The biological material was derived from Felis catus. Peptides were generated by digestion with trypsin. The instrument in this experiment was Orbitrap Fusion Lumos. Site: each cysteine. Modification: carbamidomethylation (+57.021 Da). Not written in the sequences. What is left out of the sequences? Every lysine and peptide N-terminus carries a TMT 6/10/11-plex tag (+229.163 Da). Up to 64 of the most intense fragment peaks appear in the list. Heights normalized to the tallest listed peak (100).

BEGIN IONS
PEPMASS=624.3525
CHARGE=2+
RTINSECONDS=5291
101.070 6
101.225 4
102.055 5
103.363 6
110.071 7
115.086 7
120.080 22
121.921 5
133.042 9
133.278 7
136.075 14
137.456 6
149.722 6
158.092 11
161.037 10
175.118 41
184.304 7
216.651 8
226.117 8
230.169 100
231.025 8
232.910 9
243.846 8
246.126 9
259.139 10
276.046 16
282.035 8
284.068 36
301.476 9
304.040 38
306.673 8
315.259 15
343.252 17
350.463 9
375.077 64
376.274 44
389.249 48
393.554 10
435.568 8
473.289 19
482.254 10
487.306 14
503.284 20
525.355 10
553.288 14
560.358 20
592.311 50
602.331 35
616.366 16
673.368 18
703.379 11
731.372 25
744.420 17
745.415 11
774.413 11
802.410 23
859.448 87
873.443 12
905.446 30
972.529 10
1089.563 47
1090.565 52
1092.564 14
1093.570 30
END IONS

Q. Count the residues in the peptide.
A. Length: 8 residues.

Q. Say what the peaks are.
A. 230.17 [tag ion]; 859.45 [b5]; 389.25 [y3]; 175.12 [y1]; 905.45 [y7]; 503.28 [b2]; 744.42 [b4]; 343.25 [b1]; 616.37 [b3]; 315.26 [a1]; 158.09 [y1-NH3]; 745.42 [y6]; 259.14 [y2-NH3]; 972.53 [b6]; 133.04 [imm(C(cam))]; 101.07 [imm(Q)]

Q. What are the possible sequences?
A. LCIQDITR
P(correct): 0.99
Also possible: none close